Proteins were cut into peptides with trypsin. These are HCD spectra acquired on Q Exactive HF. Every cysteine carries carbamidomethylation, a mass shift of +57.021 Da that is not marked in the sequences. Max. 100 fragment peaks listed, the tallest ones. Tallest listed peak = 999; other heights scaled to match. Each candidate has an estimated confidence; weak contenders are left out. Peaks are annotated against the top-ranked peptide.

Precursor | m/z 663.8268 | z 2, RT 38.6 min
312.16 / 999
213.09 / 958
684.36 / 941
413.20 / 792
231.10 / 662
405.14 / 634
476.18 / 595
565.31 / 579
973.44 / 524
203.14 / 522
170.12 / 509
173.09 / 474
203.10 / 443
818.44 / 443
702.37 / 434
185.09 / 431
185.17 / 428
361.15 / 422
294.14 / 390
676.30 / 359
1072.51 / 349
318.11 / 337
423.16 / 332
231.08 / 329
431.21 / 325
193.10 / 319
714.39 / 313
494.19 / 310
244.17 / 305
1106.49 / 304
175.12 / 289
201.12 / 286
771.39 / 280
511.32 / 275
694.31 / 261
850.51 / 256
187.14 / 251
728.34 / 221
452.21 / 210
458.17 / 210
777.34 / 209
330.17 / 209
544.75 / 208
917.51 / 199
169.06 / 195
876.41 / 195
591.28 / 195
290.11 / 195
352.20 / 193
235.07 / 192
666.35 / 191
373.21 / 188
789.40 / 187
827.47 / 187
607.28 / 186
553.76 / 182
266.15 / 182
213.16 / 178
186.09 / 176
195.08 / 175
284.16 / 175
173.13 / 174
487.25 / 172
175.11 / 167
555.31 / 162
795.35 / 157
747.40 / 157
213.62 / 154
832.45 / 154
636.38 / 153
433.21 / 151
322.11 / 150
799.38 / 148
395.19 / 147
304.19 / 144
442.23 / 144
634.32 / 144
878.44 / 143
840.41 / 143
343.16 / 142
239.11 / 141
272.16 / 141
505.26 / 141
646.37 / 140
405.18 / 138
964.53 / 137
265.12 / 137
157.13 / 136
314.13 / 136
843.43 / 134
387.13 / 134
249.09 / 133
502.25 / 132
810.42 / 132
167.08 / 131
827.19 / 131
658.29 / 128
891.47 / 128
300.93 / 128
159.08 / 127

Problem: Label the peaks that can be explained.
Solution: y2 203.14; y3 304.19; b2 231.10; b3 330.17; b4 431.21; b6 702.37; b7 789.40; y4-18 433.21; y6-18 607.28; b2-18 213.09; b3-18 312.16; b4-18 413.20; b6-18 684.36; b7-18 771.39; b10-18^2+ 553.76; a2 203.10; SSM[+15.9949] internal 322.11; TGK[+86.0368] internal 373.21; SSM[+15.9949]T internal 423.16

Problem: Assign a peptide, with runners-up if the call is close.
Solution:
1. ETVTGK[+86.0368]SSM[+15.9949]TAL - probable

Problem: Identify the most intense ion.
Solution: The ion observed at m/z 312.16 is b3-18. It represents the first 3 residues (ETV), charge 1+ after loss of water.